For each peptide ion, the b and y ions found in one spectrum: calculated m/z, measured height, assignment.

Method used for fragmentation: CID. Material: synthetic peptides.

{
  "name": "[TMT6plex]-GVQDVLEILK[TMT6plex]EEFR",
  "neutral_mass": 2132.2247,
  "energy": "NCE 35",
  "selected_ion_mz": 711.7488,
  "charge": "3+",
  "peaks": [[287.19, 4, "b(1)"], [322.19, 32, "y(2)"], [386.26, 5, "b(2)"], [451.23, 7, "y(3)"], [469.27, 2, "y(5)(2+)"], [514.32, 4, "b(3)"], [525.81, 4, "y(6)(2+)"], [580.27, 4, "y(4)"], [582.35, 29, "y(7)(2+)"], [629.35, 46, "b(4)"], [646.87, 5, "y(8)(2+)"], [703.42, 3, "y(9)(2+)"], [728.41, 12, "b(5)"], [752.95, 57, "y(10)(2+)"], [777.49, 17, "b(10)(2+)"], [810.46, 5, "y(11)(2+)"], [841.50, 22, "b(6)"], [874.49, 5, "y(12)(2+)"], [906.53, 100, "b(12)(2+)"], [924.03, 4, "y(13)(2+)"], [937.53, 6, "y(5)"], [970.54, 19, "b(7)"], [980.06, 16, "b(13)(2+)"], [1050.61, 4, "y(6)"], [1083.62, 3, "b(8)"], [1163.70, 2, "y(7)"], [1196.71, 2, "b(9)"], [1292.74, 1, "y(8)"], [1405.83, 1, "y(9)"]]
}

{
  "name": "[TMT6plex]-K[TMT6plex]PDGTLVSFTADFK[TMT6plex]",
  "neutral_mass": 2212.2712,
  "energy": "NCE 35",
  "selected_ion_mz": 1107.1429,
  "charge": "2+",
  "peaks": [[376.28, 8, "y(1)"], [522.78, 4, "y(7)(2+)"], [523.34, 81, "y(2)"], [585.37, 2, "b(7)(2+)"], [587.43, 72, "b(1)"], [628.86, 3, "y(9)(2+)"], [638.37, 10, "y(3)"], [684.48, 1, "b(2)"], [702.42, 2, "b(9)(2+)"], [709.41, 5, "y(4)"], [799.51, 100, "b(3)"], [810.46, 10, "y(5)"], [845.97, 14, "b(12)(2+)"], [856.53, 3, "b(4)"], [919.51, 2, "b(13)(2+)"], [957.52, 11, "y(6)"], [1044.56, 23, "y(7)"], [1070.66, 8, "b(6)"], [1143.62, 8, "y(8)"], [1169.73, 14, "b(7)"], [1256.71, 11, "y(9)"], [1357.76, 3, "y(10)"], [1403.83, 3, "b(9)"], [1414.78, 77, "y(11)"], [1504.88, 3, "b(10)"], [1529.80, 2, "y(12)"], [1575.91, 4, "b(11)"], [1626.86, 71, "y(13)"], [1690.94, 49, "b(12)"], [1838.01, 4, "b(13)"]]
}

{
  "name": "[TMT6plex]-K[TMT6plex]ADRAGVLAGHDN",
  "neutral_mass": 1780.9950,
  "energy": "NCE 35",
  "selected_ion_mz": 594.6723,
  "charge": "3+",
  "peaks": [[248.09, 4, "y(2)"], [385.15, 8, "y(3)"], [387.25, 48, "b(3)(2+)"], [442.17, 4, "y(4)"], [465.30, 16, "b(4)(2+)"], [500.82, 4, "b(5)(2+)"], [505.26, 12, "y(10)(2+)"], [513.21, 60, "y(5)"], [529.33, 24, "b(6)(2+)"], [562.78, 12, "y(11)(2+)"], [578.86, 20, "b(7)(2+)"], [626.29, 8, "y(6)"], [635.41, 32, "b(8)(2+)"], [670.92, 48, "b(9)(2+)"], [699.44, 100, "b(10)(2+)"], [767.96, 28, "b(11)(2+)"], [773.49, 12, "b(3)"], [782.38, 8, "y(8)"], [1009.52, 8, "y(10)"]]
}

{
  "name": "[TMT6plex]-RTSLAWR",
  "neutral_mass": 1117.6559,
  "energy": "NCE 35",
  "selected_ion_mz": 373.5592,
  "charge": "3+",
  "peaks": [[175.12, 26, "y(1)"], [193.64, 14, "b(1)(2+)"], [216.62, 5, "y(3)(2+)"], [244.16, 7, "b(2)(2+)"], [273.16, 12, "y(4)(2+)"], [287.68, 10, "b(3)(2+)"], [316.68, 3, "y(5)(2+)"], [344.22, 19, "b(4)(2+)"], [361.20, 26, "y(2)"], [367.20, 100, "y(6)(2+)"], [379.74, 24, "b(5)(2+)"], [386.27, 3, "b(1)"], [432.24, 69, "y(3)"], [472.78, 45, "b(6)(2+)"], [487.32, 16, "b(2)"], [545.32, 17, "y(4)"], [632.35, 10, "y(5)"], [733.40, 3, "y(6)"], [758.47, 7, "b(5)"]]
}

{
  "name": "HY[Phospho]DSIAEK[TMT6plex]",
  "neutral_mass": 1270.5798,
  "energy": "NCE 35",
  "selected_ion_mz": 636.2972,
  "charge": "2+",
  "peaks": [[345.22, 1, "y(4)(2+)"], [376.28, 15, "y(1)"], [381.10, 17, "b(2)"], [388.74, 1, "y(5)(2+)"], [446.25, 3, "y(6)(2+)"], [496.12, 9, "b(3)"], [505.32, 13, "y(2)"], [567.77, 1, "y(7)(2+)"], [576.36, 32, "y(3)"], [583.15, 100, "b(4)"], [689.44, 8, "y(4)"], [696.24, 8, "b(5)"], [767.28, 8, "b(6)"], [776.47, 17, "y(5)"], [891.50, 27, "y(6)"], [896.32, 9, "b(7)"], [1134.53, 15, "y(7)"]]
}

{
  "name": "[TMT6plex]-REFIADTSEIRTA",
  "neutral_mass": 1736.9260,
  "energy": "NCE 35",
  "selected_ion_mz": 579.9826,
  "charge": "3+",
  "peaks": [[230.65, 3, "y(4)(2+)"], [258.16, 5, "b(2)(2+)"], [331.69, 4, "b(3)(2+)"], [347.20, 2, "y(3)"], [388.24, 5, "b(4)(2+)"], [389.21, 1, "y(7)(2+)"], [423.76, 6, "b(5)(2+)"], [460.29, 31, "y(4)"], [481.27, 100, "b(6)(2+)"], [482.24, 12, "y(9)(2+)"], [515.31, 2, "b(2)"], [531.79, 7, "b(7)(2+)"], [538.78, 2, "y(10)(2+)"], [589.33, 3, "y(5)"], [639.83, 49, "b(9)(2+)"], [662.38, 2, "b(3)"], [676.36, 10, "y(6)"], [696.37, 6, "b(10)(2+)"], [774.42, 1, "b(11)(2+)"], [775.47, 2, "b(4)"], [777.41, 40, "y(7)"], [846.50, 1, "b(5)"], [892.44, 6, "y(8)"], [961.53, 2, "b(6)"], [963.47, 4, "y(9)"]]
}

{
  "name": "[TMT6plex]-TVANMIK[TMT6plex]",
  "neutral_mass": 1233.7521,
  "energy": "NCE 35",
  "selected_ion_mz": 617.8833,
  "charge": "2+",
  "peaks": [[331.22, 35, "b(1)"], [367.73, 2, "y(4)(2+)"], [376.28, 100, "y(1)"], [403.24, 4, "y(5)(2+)"], [430.29, 38, "b(2)"], [489.36, 43, "y(2)"], [501.32, 37, "b(3)"], [620.40, 2, "y(3)"], [734.44, 36, "y(4)"], [746.41, 37, "b(5)"], [805.48, 53, "y(5)"], [859.49, 37, "b(6)"], [904.55, 37, "y(6)"]]
}

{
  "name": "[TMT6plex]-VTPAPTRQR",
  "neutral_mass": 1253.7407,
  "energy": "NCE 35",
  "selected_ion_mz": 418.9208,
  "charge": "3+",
  "peaks": [[175.12, 50, "y(1)"], [230.14, 22, "y(3)(2+)"], [280.67, 2, "y(4)(2+)"], [303.18, 18, "y(2)"], [329.24, 54, "b(1)"], [364.71, 18, "y(6)(2+)"], [430.29, 100, "b(2)"], [459.28, 6, "y(3)"], [463.76, 42, "y(8)(2+)"], [476.79, 50, "b(7)(2+)"], [527.34, 18, "b(3)"], [540.82, 40, "b(8)(2+)"], [560.33, 8, "y(4)"], [598.38, 70, "b(4)"], [657.38, 16, "y(5)"], [825.47, 2, "y(7)"]]
}

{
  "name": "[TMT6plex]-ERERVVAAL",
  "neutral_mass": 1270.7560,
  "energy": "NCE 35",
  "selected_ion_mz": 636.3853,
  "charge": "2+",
  "peaks": [[203.14, 1, "y(2)"], [359.21, 15, "b(1)"], [373.24, 2, "y(4)"], [379.23, 7, "y(7)(2+)"], [400.73, 19, "b(4)(2+)"], [450.27, 7, "b(5)(2+)"], [457.28, 33, "y(8)(2+)"], [472.31, 2, "y(5)"], [499.80, 12, "b(6)(2+)"], [515.31, 20, "b(2)"], [535.32, 41, "b(7)(2+)"], [570.84, 100, "b(8)(2+)"], [644.36, 13, "b(3)"], [757.46, 11, "y(7)"], [800.46, 4, "b(4)"], [913.56, 16, "y(8)"]]
}

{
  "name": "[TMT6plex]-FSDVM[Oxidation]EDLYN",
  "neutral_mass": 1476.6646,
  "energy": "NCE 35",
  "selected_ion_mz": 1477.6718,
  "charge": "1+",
  "peaks": [[464.27, 1, "b(2)"], [579.30, 29, "b(3)"], [678.37, 14, "b(4)"], [825.40, 5, "b(5)"], [954.44, 11, "b(6)"], [1069.47, 63, "b(7)"], [1182.56, 43, "b(8)"], [1345.62, 100, "b(9)"]]
}